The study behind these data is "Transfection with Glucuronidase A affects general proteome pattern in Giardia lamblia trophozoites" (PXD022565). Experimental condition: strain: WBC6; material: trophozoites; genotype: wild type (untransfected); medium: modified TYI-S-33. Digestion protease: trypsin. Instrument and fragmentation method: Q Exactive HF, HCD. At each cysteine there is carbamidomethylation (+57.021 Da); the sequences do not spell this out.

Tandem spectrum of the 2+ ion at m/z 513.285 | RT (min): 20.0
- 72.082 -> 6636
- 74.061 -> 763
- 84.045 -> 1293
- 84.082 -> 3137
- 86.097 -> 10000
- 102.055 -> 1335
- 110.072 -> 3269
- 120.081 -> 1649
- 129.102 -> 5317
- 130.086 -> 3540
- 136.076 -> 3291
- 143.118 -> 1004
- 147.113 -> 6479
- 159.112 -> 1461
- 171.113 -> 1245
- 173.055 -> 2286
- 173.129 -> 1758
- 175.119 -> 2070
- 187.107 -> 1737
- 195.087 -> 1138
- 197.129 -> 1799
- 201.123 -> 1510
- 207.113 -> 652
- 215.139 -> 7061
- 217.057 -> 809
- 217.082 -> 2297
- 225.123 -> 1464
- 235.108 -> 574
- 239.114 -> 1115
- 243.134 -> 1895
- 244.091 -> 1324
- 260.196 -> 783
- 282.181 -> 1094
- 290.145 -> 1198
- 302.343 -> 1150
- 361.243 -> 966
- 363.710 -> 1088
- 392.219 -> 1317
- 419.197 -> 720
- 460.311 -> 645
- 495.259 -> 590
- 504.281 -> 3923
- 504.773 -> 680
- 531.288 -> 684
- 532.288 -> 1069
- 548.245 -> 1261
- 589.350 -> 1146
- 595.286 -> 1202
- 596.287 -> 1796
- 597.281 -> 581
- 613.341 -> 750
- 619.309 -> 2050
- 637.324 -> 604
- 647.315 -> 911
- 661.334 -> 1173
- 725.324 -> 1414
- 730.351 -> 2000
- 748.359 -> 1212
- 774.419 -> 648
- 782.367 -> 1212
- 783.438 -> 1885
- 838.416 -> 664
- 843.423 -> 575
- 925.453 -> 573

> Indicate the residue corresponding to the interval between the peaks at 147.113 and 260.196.
The gap comes to 113.083. The residue that fits is leucine or isoleucine (L/I), residue mass 113.084.

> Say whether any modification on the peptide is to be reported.
Nope.

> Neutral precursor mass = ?
That works out to 1024.555 Da: (m/z − 1.00728) × 2.

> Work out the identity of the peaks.
86.097 (imm L/I), 215.139 (a2), 72.082 (imm V), 147.113 (y1), 129.102 (y1-H2O), 504.281 (prec-H2O++), 130.086 (y1-NH3), 110.072 (imm H), 84.082 (imm K-NH3), 243.134 (b2), 783.438 (y7), 173.129 (internal-VT-CO), 201.123 (internal-VT), 225.123 (b2-H2O), 102.055 (a1), 392.219 (y7++), 84.045 (imm E-H2O), 548.245 (b5-H2O), 171.113 (internal-LG), 748.359 (b7-H2O), 589.350 (y5), 195.087 (internal-GH), 363.710 (y6++), 143.118 (internal-LG-CO), 361.243 (y3), 647.315 (b6-H2O), 260.196 (y2), 74.061 (imm T), 419.197 (b4-H2O), 504.773 (prec-NH3++), 460.311 (y4)

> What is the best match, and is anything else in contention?
ELGHEVTLK (99%)

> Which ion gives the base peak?
You are looking at imm L/I at m/z 86.097, which corresponds to the immonium ion of leucine or isoleucine.

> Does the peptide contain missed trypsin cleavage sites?
No.

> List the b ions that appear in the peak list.
b2.

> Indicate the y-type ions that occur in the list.
y1, y2, y3, y4, y5, y6 and y7.